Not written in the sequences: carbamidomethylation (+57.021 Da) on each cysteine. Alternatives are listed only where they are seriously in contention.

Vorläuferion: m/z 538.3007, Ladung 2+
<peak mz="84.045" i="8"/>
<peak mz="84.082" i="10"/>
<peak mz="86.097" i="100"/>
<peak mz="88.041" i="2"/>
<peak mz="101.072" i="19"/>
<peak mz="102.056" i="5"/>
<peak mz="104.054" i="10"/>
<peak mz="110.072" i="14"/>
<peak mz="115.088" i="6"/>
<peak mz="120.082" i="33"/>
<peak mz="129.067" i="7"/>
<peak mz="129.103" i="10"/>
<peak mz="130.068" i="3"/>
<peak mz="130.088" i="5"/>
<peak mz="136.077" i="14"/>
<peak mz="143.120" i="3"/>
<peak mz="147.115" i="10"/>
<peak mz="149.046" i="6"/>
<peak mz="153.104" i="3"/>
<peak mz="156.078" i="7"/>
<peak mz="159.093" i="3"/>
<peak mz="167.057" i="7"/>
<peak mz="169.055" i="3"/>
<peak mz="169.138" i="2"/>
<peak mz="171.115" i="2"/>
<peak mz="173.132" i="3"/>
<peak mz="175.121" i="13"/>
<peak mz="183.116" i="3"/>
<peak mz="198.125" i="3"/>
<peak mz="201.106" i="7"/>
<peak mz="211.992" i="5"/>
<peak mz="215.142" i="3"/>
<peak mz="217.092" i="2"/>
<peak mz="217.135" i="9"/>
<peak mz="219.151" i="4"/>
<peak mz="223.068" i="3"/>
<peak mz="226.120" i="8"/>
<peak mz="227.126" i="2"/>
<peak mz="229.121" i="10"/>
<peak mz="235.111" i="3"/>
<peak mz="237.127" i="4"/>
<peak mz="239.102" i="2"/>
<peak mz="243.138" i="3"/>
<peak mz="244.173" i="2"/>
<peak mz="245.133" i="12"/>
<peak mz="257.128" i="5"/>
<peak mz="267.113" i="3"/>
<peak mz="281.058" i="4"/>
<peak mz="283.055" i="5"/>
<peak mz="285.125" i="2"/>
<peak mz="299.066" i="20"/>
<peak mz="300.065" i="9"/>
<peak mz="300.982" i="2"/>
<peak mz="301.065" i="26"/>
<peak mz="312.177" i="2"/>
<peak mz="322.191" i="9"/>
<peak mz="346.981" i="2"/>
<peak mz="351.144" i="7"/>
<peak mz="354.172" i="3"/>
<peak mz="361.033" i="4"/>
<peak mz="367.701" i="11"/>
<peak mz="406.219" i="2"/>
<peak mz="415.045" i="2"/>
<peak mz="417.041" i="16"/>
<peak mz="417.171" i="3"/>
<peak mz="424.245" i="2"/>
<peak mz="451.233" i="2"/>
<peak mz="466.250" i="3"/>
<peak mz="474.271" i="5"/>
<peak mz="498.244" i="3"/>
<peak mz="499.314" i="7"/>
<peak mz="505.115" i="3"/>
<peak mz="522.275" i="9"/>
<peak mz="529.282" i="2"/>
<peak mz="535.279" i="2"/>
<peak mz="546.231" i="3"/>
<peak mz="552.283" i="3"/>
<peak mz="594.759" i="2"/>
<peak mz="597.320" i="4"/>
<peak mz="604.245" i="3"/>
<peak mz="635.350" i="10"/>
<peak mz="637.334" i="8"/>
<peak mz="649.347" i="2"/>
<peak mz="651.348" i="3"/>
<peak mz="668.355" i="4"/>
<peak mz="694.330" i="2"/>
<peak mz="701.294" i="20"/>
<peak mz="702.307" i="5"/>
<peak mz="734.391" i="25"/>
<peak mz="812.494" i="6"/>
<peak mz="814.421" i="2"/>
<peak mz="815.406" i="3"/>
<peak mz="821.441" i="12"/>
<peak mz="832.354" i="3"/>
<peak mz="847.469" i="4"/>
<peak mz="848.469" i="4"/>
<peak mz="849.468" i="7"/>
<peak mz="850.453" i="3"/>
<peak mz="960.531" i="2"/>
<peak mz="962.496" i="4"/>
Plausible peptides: {"LDLPYGLER": "fair"}
Measured neutral mass: 1074.587 Da
Interpreted peaks:
* 86.097 = L/I immonium
* 734.391 = y6
* 136.077 = Y immonium
* 175.121 = y1
* 367.701 = y6(2+)
* 229.121 = b2
* 637.334 = y5
* 84.045 = E-H2O immonium
* 102.056 = E immonium
* 474.271 = y4
* 962.496 = y8
* 847.469 = y7
* 424.245 = y7(2+)
* 88.041 = D immonium
* 529.282 = p-H2O(2+)

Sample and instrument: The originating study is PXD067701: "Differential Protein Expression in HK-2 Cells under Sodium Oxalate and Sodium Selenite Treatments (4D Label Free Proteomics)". organism=Homo sapiens. Sample conditions: strain: HK-2; material: cells. Proteins were subjected to digestion with trypsin. Fragment spectra were generated by HCD and measured on Q Exactive.